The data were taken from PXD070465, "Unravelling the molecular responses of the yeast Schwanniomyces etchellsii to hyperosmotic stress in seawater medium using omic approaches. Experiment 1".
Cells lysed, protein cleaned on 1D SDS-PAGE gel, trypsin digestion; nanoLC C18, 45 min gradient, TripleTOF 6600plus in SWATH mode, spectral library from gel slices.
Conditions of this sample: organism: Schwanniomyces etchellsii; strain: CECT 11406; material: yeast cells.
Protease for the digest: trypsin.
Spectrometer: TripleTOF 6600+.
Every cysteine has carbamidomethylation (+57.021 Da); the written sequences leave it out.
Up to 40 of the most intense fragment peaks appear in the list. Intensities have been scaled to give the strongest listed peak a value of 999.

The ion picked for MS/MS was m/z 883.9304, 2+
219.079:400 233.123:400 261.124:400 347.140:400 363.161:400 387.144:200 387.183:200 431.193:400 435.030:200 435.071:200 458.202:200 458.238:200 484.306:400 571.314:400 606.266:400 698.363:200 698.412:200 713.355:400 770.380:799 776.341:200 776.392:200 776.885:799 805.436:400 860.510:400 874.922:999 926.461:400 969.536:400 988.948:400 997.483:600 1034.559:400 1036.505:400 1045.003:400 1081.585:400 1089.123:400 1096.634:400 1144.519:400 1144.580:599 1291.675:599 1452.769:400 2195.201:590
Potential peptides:
1. QSPYFFNLGFFNTGK 90%
Mods: none
Molecular formula: C86H115N19O22
Monoisotopic mass: 1765.8464 Da
Error: -0.1 ppm
Explained intensity: 28%
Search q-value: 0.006
Order taken from the database: Q1-S2, P3-F5, F6-L8, F10-K15
Fragment assignments: b4-H2O at 458.202; b5-NH3 at 606.266; y6 at 713.355; y7 at 770.380; y13 2+ at 776.392; precursor-H2O 2+ at 874.922; b8 at 997.483; b9-H2O at 1036.505; y10 at 1144.580